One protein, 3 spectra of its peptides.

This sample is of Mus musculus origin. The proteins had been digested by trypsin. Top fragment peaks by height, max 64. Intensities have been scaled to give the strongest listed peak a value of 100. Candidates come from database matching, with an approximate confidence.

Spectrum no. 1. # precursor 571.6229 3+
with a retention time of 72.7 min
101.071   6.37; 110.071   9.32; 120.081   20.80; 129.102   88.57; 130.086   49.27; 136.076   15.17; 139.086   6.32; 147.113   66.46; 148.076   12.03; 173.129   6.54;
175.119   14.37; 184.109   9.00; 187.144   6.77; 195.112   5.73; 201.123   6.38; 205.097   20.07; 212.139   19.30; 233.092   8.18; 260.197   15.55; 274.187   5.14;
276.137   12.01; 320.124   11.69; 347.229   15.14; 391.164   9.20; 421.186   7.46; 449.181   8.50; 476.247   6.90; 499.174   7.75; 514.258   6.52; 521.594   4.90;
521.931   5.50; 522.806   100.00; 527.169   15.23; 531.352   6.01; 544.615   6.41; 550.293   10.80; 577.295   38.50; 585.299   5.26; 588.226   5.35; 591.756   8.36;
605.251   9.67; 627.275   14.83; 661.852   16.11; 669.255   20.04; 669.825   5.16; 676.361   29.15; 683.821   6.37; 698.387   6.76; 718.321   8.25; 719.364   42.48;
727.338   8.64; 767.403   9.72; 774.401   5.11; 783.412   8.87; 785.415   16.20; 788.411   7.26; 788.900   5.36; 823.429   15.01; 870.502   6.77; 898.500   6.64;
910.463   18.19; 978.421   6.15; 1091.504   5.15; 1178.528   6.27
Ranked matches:
#1 M(+15.99)KDYDLREDAISIK (99%)
Marked peaks:
101.071   6.37 "unknown"; 110.071   9.32 "unknown"; 120.081   20.80 "unknown"; 129.102   88.57 "y1-H2O"; 130.086   49.27 "y1-NH3"; 136.076   15.17 "Imm-Y"; 139.086   6.32 "unknown"; 147.113   66.46 "y1"; 148.076   12.03 "unknown"; 173.129   6.54 "internal IS-CO";
175.119   14.37 "unknown"; 184.109   9.00 "unknown"; 187.144   6.77 "unknown"; 195.112   5.73 "unknown"; 201.123   6.38 "internal IS"; 205.097   20.07 "unknown"; 212.139   19.30 "b2-CH4SO"; 233.092   8.18 "unknown"; 260.197   15.55 "y2"; 274.187   5.14 "unknown";
276.137   12.01 "b2"; 320.124   11.69 "unknown"; 347.229   15.14 "y3"; 391.164   9.20 "b3"; 421.186   7.46 "unknown"; 449.181   8.50 "unknown"; 476.247   6.90 "unknown"; 499.174   7.75 "unknown"; 514.258   6.52 "unknown"; 521.594   4.90 "unknown";
521.931   5.50 "unknown"; 522.806   100.00 "y9^2"; 527.169   15.23 "unknown"; 531.352   6.01 "y5"; 544.615   6.41 "unknown"; 550.293   10.80 "precursor-CH4SO^3"; 577.295   38.50 "unknown"; 585.299   5.26 "unknown"; 588.226   5.35 "unknown"; 591.756   8.36 "b9^2";
605.251   9.67 "unknown"; 627.275   14.83 "b10^2"; 661.852   16.11 "y11^2"; 669.255   20.04 "b5"; 669.825   5.16 "unknown"; 676.361   29.15 "unknown"; 683.821   6.37 "b11^2"; 698.387   6.76 "unknown"; 718.321   8.25 "unknown"; 719.364   42.48 "y12^2";
727.338   8.64 "b12^2"; 767.403   9.72 "unknown"; 774.401   5.11 "y13-H2O^2"; 783.412   8.87 "y13^2"; 785.415   16.20 "unknown"; 788.411   7.26 "unknown"; 788.900   5.36 "unknown"; 823.429   15.01 "unknown"; 870.502   6.77 "unknown"; 898.500   6.64 "unknown";
910.463   18.19 "unknown"; 978.421   6.15 "unknown"; 1091.504   5.15 "unknown"; 1178.528   6.27 "unknown"

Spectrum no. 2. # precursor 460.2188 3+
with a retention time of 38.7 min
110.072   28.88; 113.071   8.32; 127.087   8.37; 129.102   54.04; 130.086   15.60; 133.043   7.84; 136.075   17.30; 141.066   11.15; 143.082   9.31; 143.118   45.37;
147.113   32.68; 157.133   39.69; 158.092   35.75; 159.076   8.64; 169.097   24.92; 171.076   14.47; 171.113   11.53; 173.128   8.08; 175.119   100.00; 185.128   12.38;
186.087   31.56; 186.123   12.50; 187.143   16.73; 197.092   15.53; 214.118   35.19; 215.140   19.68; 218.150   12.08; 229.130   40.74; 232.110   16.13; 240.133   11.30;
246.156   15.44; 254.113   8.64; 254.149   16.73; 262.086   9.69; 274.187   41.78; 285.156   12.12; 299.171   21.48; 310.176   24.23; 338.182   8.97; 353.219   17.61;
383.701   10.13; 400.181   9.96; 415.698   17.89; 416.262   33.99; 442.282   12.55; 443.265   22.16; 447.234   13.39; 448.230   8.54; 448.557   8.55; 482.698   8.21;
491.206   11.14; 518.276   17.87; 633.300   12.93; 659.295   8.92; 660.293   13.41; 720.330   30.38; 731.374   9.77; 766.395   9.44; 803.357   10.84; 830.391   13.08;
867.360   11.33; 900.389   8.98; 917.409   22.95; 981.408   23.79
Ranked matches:
#1 VNAINM(+15.99)SDAHYK (99%)
Marked peaks:
110.072   28.88 "Imm-H"; 113.071   8.32 "unknown"; 127.087   8.37 "unknown"; 129.102   54.04 "y1-H2O"; 130.086   15.60 "y1-NH3"; 133.043   7.84 "unknown"; 136.075   17.30 "Imm-Y"; 141.066   11.15 "unknown"; 143.082   9.31 "unknown"; 143.118   45.37 "unknown";
147.113   32.68 "y1"; 157.133   39.69 "unknown"; 158.092   35.75 "unknown"; 159.076   8.64 "unknown"; 169.097   24.92 "unknown"; 171.076   14.47 "unknown"; 171.113   11.53 "unknown"; 173.128   8.08 "unknown"; 175.119   100.00 "unknown"; 185.128   12.38 "unknown";
186.087   31.56 "unknown"; 186.123   12.50 "a2"; 187.143   16.73 "unknown"; 197.092   15.53 "b2-NH3"; 214.118   35.19 "b2"; 215.140   19.68 "unknown"; 218.150   12.08 "unknown"; 229.130   40.74 "unknown"; 232.110   16.13 "unknown"; 240.133   11.30 "unknown";
246.156   15.44 "unknown"; 254.113   8.64 "unknown"; 254.149   16.73 "unknown"; 262.086   9.69 "unknown"; 274.187   41.78 "unknown"; 285.156   12.12 "b3"; 299.171   21.48 "internal NAI"; 310.176   24.23 "y2"; 338.182   8.97 "unknown"; 353.219   17.61 "unknown";
383.701   10.13 "unknown"; 400.181   9.96 "unknown"; 415.698   17.89 "unknown"; 416.262   33.99 "unknown"; 442.282   12.55 "unknown"; 443.265   22.16 "unknown"; 447.234   13.39 "y3"; 448.230   8.54 "unknown"; 448.557   8.55 "unknown"; 482.698   8.21 "y8-NH3^2";
491.206   11.14 "y8^2"; 518.276   17.87 "y4"; 633.300   12.93 "y5"; 659.295   8.92 "unknown"; 660.293   13.41 "unknown"; 720.330   30.38 "y6"; 731.374   9.77 "unknown"; 766.395   9.44 "unknown"; 803.357   10.84 "unknown"; 830.391   13.08 "unknown";
867.360   11.33 "y7"; 900.389   8.98 "unknown"; 917.409   22.95 "y8-CH4SO"; 981.408   23.79 "y8"

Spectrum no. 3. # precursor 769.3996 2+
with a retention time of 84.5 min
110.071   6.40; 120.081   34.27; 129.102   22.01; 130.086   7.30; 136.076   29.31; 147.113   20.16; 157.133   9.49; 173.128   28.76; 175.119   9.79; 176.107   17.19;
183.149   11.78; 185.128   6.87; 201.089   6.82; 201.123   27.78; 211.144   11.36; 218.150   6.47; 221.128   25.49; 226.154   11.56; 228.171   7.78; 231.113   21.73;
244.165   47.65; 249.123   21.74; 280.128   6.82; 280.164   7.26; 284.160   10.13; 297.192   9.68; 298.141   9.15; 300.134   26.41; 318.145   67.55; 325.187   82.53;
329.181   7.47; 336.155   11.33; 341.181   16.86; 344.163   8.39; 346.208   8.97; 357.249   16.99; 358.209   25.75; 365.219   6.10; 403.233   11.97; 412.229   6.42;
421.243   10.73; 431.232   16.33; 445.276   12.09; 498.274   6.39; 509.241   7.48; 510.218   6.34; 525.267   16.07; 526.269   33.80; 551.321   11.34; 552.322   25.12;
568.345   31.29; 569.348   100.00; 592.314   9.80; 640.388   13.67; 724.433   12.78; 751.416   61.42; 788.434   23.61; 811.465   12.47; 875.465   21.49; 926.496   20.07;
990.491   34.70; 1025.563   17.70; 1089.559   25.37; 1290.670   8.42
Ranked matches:
#1 FTSIVDSPVM(+15.99)VQAK (99%)
Marked peaks:
110.071   6.40 "unknown"; 120.081   34.27 "Imm-F"; 129.102   22.01 "y1-H2O"; 130.086   7.30 "y1-NH3"; 136.076   29.31 "unknown"; 147.113   20.16 "y1"; 157.133   9.49 "unknown"; 173.128   28.76 "unknown"; 175.119   9.79 "unknown"; 176.107   17.19 "unknown";
183.149   11.78 "unknown"; 185.128   6.87 "unknown"; 201.089   6.82 "unknown"; 201.123   27.78 "y2-NH3"; 211.144   11.36 "unknown"; 218.150   6.47 "y2"; 221.128   25.49 "a2"; 226.154   11.56 "unknown"; 228.171   7.78 "unknown"; 231.113   21.73 "b2-H2O";
244.165   47.65 "unknown"; 249.123   21.74 "b2"; 280.128   6.82 "unknown"; 280.164   7.26 "unknown"; 284.160   10.13 "internal SPV"; 297.192   9.68 "unknown"; 298.141   9.15 "unknown"; 300.134   26.41 "unknown"; 318.145   67.55 "b3-H2O"; 325.187   82.53 "unknown";
329.181   7.47 "y3-NH3"; 336.155   11.33 "b3"; 341.181   16.86 "unknown"; 344.163   8.39 "internal PVM(+15.99)"; 346.208   8.97 "y3"; 357.249   16.99 "unknown"; 358.209   25.75 "unknown"; 365.219   6.10 "unknown"; 403.233   11.97 "unknown"; 412.229   6.42 "unknown";
421.243   10.73 "unknown"; 431.232   16.33 "b4-H2O"; 445.276   12.09 "y4"; 498.274   6.39 "unknown"; 509.241   7.48 "unknown"; 510.218   6.34 "unknown"; 525.267   16.07 "unknown"; 526.269   33.80 "unknown"; 551.321   11.34 "unknown"; 552.322   25.12 "unknown";
568.345   31.29 "unknown"; 569.348   100.00 "unknown"; 592.314   9.80 "y5"; 640.388   13.67 "unknown"; 724.433   12.78 "y7-CH4SO"; 751.416   61.42 "unknown"; 788.434   23.61 "y7"; 811.465   12.47 "y8-CH4SO"; 875.465   21.49 "y8"; 926.496   20.07 "y9-CH4SO";
990.491   34.70 "y9"; 1025.563   17.70 "y10-CH4SO"; 1089.559   25.37 "y10"; 1290.670   8.42 "unknown"

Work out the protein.
Nebulin (Neb, A0A571BF58).